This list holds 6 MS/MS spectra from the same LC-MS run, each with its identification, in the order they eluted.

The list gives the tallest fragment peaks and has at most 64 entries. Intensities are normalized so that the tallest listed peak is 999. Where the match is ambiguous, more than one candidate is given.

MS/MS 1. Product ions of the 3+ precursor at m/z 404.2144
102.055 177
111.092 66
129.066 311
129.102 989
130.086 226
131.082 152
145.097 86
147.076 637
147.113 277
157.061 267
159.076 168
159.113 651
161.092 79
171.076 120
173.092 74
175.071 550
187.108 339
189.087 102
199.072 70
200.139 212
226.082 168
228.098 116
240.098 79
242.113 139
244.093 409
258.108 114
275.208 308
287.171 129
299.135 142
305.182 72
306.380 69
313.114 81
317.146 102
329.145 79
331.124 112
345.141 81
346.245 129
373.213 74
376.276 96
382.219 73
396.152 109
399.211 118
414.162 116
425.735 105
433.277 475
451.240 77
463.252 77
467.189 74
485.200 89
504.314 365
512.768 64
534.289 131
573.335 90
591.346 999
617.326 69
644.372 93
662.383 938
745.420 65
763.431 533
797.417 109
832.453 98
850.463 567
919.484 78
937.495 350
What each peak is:
- 147.113: y1 +K
- 275.208: y2 +K
- 346.245: y3 +A
- 433.277: y4 +S
- 504.314: y5 +A
- 591.346: y6 +S
- 662.383: y7 +A
- 763.431: y8 +T
- 382.219: y8++
- 850.463: y9 +S
- 425.735: y9++
- 937.495: y10 +S
- 512.768: y11++ +S
- 187.108: b2 +VS
- 129.102: y1-H2O
- 130.086: y1-NH3
- 573.335: y6-H2O
- 287.171: y6-H2O++
- 644.372: y7-H2O
- 745.420: y8-H2O
- 373.213: y8-H2O++
- 832.453: y9-H2O
- 919.484: y10-H2O
- 159.113: a2
- 131.082: int AS-CO
- 145.097: int TA-CO
- 147.076: int SS-CO
- 157.061: int SS-H2O
- 159.076: int AS
- 161.092: int ST-CO
- 171.076: int ST-H2O
- 173.092: int TA
- 175.071: int SS
- 189.087: int ST
- 200.139: int AK
- 317.146: int ASAS
Call: VSSSSTASASAKK
Match probability: 99%
Modifications: none
Formula: C48H87N15O21

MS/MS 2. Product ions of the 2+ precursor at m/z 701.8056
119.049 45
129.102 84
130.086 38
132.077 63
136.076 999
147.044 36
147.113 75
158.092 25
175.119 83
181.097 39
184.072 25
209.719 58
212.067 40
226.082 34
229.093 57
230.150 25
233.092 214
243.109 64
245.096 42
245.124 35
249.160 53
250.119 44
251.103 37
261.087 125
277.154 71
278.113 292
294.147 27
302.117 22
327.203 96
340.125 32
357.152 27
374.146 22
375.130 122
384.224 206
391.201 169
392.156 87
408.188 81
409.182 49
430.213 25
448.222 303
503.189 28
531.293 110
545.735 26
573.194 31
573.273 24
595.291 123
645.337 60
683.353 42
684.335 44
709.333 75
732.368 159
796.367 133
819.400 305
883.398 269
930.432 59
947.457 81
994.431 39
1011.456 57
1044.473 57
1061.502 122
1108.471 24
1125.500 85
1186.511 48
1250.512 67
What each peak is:
- 147.113: y1 +K
- 294.147: y2 +M(ox)
- 391.201: y3 +P
- 448.222: y4 +G
- 595.291: y5 +F
- 709.333: y6 +N
- 796.367: y7 +S
- 883.398: y8 +S
- 1011.456: y9 +Q
- 1125.500: y10 +N
- 278.113: b2 +YN
- 392.156: b3 +N
- 129.102: y1-H2O
- 130.086: y1-NH3
- 230.150: y2-CH4SO
- 327.203: y3-CH4SO
- 384.224: y4-CH4SO
- 430.213: y4-H2O
- 531.293: y5-CH4SO
- 645.337: y6-CH4SO
- 732.368: y7-CH4SO
- 819.400: y8-CH4SO
- 947.457: y9-CH4SO
- 994.431: y9-NH3
- 1061.502: y10-CH4SO
- 1108.471: y10-NH3
- 261.087: b2-NH3
- 374.146: b3-H2O
- 375.130: b3-NH3
- 503.189: b4-NH3
- 250.119: a2
- 229.093: int NN
- 243.109: int NQ
- 245.096: int PM(ox)
- 302.117: int GPM(ox)
- 357.152: int NNQ
- 136.076: imm Y
Call: YNNQSSNFGPM(ox)K
Match probability: 99%
Modifications: oxidation on M11
Formula: C59H87N17O21S

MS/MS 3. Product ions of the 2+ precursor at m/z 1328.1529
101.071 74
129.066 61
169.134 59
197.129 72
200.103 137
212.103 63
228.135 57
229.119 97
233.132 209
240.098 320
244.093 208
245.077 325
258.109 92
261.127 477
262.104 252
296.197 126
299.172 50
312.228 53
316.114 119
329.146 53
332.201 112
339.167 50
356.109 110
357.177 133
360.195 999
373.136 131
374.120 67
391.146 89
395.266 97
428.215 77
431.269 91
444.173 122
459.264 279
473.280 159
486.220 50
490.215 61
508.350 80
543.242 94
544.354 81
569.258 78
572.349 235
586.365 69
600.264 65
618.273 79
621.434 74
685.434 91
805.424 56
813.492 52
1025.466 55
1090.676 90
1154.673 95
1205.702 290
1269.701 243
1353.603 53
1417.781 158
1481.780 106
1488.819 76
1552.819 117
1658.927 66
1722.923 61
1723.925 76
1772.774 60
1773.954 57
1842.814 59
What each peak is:
- 262.104: y2 +QD
- 391.146: y3 +E
- 490.215: y4 +V
- 618.273: y5 +Q
- 1842.814: y17
- 261.127: b2 +M(ox)L
- 360.195: b3 +V
- 459.264: b4 +V
- 572.349: b5 +L
- 685.434: b6 +L
- 813.492: b7 +Q
- 1154.673: b10 +ANR
- 1269.701: b11 +D
- 1481.780: b13 +PD
- 1552.819: b14 +A
- 805.424: b15++ +G
- 1722.923: b16 +I
- 244.093: y2-H2O
- 245.077: y2-NH3
- 373.136: y3-H2O
- 374.120: y3-NH3
- 600.264: y5-H2O
- 197.129: b2-CH4SO
- 296.197: b3-CH4SO
- 395.266: b4-CH4SO
- 508.350: b5-CH4SO
- 621.434: b6-CH4SO
- 1090.676: b10-CH4SO
- 1205.702: b11-CH4SO
- 1417.781: b13-CH4SO
- 1488.819: b14-CH4SO
- 1658.927: b16-CH4SO
- 1773.954: b17-CH4SO
- 233.132: a2
- 332.201: a3
- 431.269: a4
- 544.354: a5
- 129.066: int AG
- 200.103: int QA
- 228.135: int QV
- 229.119: int ID
- 240.098: int EQ-H2O
- 258.109: int EQ
- 299.172: int AQV
- 312.228: int LVV
- 316.114: int DEA
- 329.146: int EAQ
- 339.167: int QVE-H2O
- 357.177: int QVE
- 428.215: int EAQV
- 444.173: int DEAQ
- 569.258: int PDAGID
- 101.071: imm Q
- 1723.925: b16 isotope
Call: M(ox)LVVLLQANRDPDAGIDEAQVEQD
Match probability: 99%
Modifications: oxidation on M1
Formula: C111H183N31O42S

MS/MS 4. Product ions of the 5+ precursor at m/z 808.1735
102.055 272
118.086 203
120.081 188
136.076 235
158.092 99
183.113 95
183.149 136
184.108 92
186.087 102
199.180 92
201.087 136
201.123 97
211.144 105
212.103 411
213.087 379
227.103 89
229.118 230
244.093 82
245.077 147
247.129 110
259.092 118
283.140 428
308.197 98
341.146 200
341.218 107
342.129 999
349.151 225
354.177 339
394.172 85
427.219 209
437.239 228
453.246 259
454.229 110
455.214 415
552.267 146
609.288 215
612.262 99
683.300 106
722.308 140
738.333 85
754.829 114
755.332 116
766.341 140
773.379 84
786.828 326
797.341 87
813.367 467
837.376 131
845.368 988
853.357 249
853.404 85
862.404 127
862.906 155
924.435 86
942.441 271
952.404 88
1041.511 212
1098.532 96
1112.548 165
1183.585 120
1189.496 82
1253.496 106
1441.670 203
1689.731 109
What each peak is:
- 118.086: y1 +V
- 247.129: y2 +E
- 766.341: y6
- 837.376: y7 +A
- 952.404: y8 +D
- 1253.496: y11 +GDE
- 1689.731: y15
- 845.368: y15++
- 341.218: b4
- 942.441: b9
- 1041.511: b10 +V
- 1112.548: b11 +A
- 1183.585: b12 +A
- 1441.670: b14 +EE
- 229.118: y2-H2O
- 773.379: y7-CH4SO
- 1189.496: y11-CH4SO
- 813.367: y15-CH4SO++
- 924.435: b9-H2O
- 283.140: int PNA
- 308.197: int IPP
- 341.146: int EPN
- 342.129: int PDE
- 354.177: int PNAA
- 437.239: int EIPP
- 453.246: int PNAAV
- 455.214: int PDEI
- 552.267: int PDEIP
- 609.288: int PPLEGD
- 102.055: imm E
Call: LGLGIDEDEVAAEEPNAAVPDEIPPLEGDEDASRM(ox)EEV
Match probability: 90%
Modifications: oxidation on M35
Formula: C169H266N42O70S

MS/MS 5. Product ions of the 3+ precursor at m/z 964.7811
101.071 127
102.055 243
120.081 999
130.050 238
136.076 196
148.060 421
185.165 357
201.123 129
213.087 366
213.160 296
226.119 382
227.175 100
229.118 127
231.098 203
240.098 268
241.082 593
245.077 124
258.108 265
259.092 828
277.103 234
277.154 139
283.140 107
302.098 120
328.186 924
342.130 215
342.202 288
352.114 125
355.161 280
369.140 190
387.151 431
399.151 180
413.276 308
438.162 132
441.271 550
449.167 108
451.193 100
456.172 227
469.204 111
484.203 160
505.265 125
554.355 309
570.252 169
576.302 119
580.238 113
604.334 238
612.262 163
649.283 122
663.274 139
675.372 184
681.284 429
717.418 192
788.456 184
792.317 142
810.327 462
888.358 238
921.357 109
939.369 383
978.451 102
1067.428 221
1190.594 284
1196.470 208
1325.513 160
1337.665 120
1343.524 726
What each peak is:
- 148.060: y1 +E
- 277.103: y2 +E
- 888.358: y7
- 1343.524: y12
- 213.160: b2 +IV
- 328.186: b3 +D
- 441.271: b4 +I
- 554.355: b5 +L
- 717.418: b6 +Y
- 788.456: b7 +A
- 1190.594: b11
- 1337.665: b12 +F
- 130.050: y1-H2O
- 259.092: y2-H2O
- 387.151: y3-H2O
- 1325.513: y12-H2O
- 185.165: a2
- 413.276: a4
- 201.123: int DI-CO
- 213.087: int PD
- 226.119: int PQ
- 227.175: int IL
- 229.118: int DI
- 240.098: int QE-H2O
- 245.077: int DE
- 258.108: int QE
- 277.154: int LY
- 283.140: int GPQ
- 302.098: int DEG
- 342.130: int PDE
- 342.202: int DIL
- 355.161: int PQE
- 399.151: int PDEG
- 449.167: int DEGF
- 456.172: int PDEGG
- 484.203: int PQEE
- 505.265: int DILY
- 612.262: int PQEEQ
- 101.071: imm Q
- 102.055: imm E
- 120.081: imm F
- 136.076: imm Y
Call: IVDILYATDEGFVIPDEGGPQEEQEE
Match probability: 90%
Modifications: none
Formula: C127H190N28O49

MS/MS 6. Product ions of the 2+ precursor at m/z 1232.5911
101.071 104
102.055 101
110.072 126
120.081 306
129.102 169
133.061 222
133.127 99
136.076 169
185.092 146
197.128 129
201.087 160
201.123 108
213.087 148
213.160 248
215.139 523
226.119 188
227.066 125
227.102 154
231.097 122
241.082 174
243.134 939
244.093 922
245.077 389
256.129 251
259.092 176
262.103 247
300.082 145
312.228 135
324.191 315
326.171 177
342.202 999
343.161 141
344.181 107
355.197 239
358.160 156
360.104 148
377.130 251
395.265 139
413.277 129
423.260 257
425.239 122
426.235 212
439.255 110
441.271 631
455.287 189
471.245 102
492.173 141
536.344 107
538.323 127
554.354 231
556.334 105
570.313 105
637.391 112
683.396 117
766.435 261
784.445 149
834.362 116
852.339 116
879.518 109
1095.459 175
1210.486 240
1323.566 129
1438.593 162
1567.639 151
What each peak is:
- 262.103: y2 +QD
- 377.130: y3 +D
- 852.339: y8
- 1095.459: y10 +KN(deam)
- 1210.486: y11 +D
- 1323.566: y12 +I
- 1438.593: y13 +D
- 1567.639: y14 +E
- 243.134: b2 +EI
- 342.202: b3 +V
- 441.271: b4 +V
- 554.354: b5 +L
- 683.396: b6 +E
- 784.445: b7 +T
- 244.093: y2-H2O
- 245.077: y2-NH3
- 360.104: y3-NH3
- 324.191: b3-H2O
- 423.260: b4-H2O
- 536.344: b5-H2O
- 766.435: b7-H2O
- 879.518: b8-H2O
- 102.055: a1
- 215.139: a2
- 413.277: a4
- 213.087: int ET-H2O
- 213.160: int IV
- 231.097: int ET
- 312.228: int IVV
- 326.171: int LET-H2O
- 343.161: int VDQ
- 344.181: int LET
- 358.160: int LED
- 471.245: int LEDI
- 101.071: imm Q
- 120.081: imm F
Call: EIVVLETLEDIDKN(deam)GDGFVDQD
Match probability: 90%
Modifications: deamidation on N14
Formula: C106H166N24O43

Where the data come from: Origin (species): Homo sapiens. The study maps site-specific nuclear protein phosphorylation in resting T lymphocytes and in T lymphocytes stimulated with IL-2 for five minutes. SILAC labelling mixes both states in every run, and phosphopeptides were enriched with TiO2. The experiment was done in three biological replicates, each fractionated into several runs. Fragmentation method: HCD.